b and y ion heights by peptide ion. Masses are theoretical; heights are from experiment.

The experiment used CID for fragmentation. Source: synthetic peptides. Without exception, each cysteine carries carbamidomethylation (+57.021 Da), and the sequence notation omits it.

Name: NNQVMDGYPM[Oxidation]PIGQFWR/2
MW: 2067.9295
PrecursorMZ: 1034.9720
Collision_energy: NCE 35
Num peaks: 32
357.152 5 b3
361.198 3 y2
456.220 9 b4
508.267 7 y3
525.763 1 y8^2
574.289 1 y9^2
587.261 3 b5
636.325 6 y4
684.332 2 y11^2
693.347 34 y5
702.288 7 b6
741.845 4 y12^2
759.309 5 b7
806.431 4 y6
807.366 4 y13^2
856.900 1 y14^2
903.484 36 y7
920.929 5 y15^2
922.372 33 b8
977.951 8 y16^2
1019.425 2 b9
1050.519 2 y8
1147.572 100 y9
1166.460 10 b10
1310.635 5 y10
1367.656 15 y11
1376.597 14 b12
1482.683 10 y12
1561.677 4 b14
1613.724 10 y13
1712.792 4 y14
1894.825 3 b16

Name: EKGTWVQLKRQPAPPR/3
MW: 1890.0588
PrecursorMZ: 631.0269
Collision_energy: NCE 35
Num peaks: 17
315.166 1 b3
369.224 3 y3
411.241 12 y7^2
440.262 1 y4
475.288 7 y8^2
531.830 13 y9^2
537.314 14 y5
595.859 19 y10^2
602.293 1 b5
613.854 17 b10^2
645.394 38 y11^2
665.373 7 y6
677.883 5 b11^2
738.433 38 y12^2
788.957 14 y13^2
817.468 100 y14^2
858.981 1 b15^2

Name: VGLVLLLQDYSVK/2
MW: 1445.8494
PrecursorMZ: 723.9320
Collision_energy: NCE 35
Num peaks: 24
246.181 5 y2
270.181 14 b3
333.213 25 y3
369.250 12 b4
370.185 1 y6^2
482.334 26 b5
483.269 6 y8^2
496.277 37 y4
539.811 5 y9^2
589.345 6 y10^2
595.418 60 b6
611.304 40 y5
645.887 5 y11^2
708.502 54 b7
739.362 70 y6
836.560 23 b8
852.446 100 y7
951.587 14 b9
965.530 69 y8
1078.614 56 y9
1114.651 28 b10
1177.683 7 y10
1201.683 7 b11
1300.751 5 b12